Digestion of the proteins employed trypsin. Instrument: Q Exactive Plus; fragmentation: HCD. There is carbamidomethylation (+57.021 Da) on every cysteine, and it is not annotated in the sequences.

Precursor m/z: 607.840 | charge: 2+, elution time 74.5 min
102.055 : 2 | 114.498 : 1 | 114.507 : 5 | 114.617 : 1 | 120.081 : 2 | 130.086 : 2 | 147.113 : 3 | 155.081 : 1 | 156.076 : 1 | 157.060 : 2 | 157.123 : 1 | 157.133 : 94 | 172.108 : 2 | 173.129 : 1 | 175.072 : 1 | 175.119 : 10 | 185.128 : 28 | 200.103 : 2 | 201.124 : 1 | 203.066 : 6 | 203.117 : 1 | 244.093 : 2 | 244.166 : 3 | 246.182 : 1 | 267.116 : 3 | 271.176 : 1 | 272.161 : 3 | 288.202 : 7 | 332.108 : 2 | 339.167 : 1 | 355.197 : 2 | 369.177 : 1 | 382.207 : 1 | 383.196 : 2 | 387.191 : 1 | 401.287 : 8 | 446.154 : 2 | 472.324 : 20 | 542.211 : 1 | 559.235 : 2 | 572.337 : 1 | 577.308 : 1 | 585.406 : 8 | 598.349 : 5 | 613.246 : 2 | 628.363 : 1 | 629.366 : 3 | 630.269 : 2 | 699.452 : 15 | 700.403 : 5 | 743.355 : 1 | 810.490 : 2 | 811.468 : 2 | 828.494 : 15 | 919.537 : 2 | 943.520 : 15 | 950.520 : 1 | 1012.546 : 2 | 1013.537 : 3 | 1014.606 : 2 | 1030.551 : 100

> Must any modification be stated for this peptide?
No modification to report.

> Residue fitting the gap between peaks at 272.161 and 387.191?
Taking the difference yields 115.030, in agreement with aspartate (D), residue mass 115.027.

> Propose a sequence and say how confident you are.
AISDENLALLR - very strong, 99%

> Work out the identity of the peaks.
175.12: y1 | 288.20: y2 | 401.29: y3 | 472.32: y4 | 585.41: y5 | 699.45: y6 | 828.49: y7 | 943.52: y8 | 1030.55: y9 | 185.13: b2 | 272.16: b3 | 387.19: b4 | 630.27: b6 | 743.36: b7 | 271.18: y2-NH3 | 810.49: y7-H2O | 811.47: y7-NH3 | 1012.55: y9-H2O | 369.18: b4-H2O | 613.25: b6-NH3 | 157.13: a2 | 244.17: a3 | 173.13: internal IS-CO | 175.07: internal SD-CO | 201.12: internal IS | 203.07: internal SD | 244.09: internal EN | 332.11: internal SDE | 446.15: internal SDEN | 102.06: imm(E)

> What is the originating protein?
Chaperonin-like RbcX protein (AXG93_4689s1180, A0A176WMW2), residues 330 to 340 (not unique: other genes encoding it, 1).

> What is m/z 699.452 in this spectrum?
That's y6 at m/z 699.452, in other words the last 6 residues (NLALLR), charge 1+.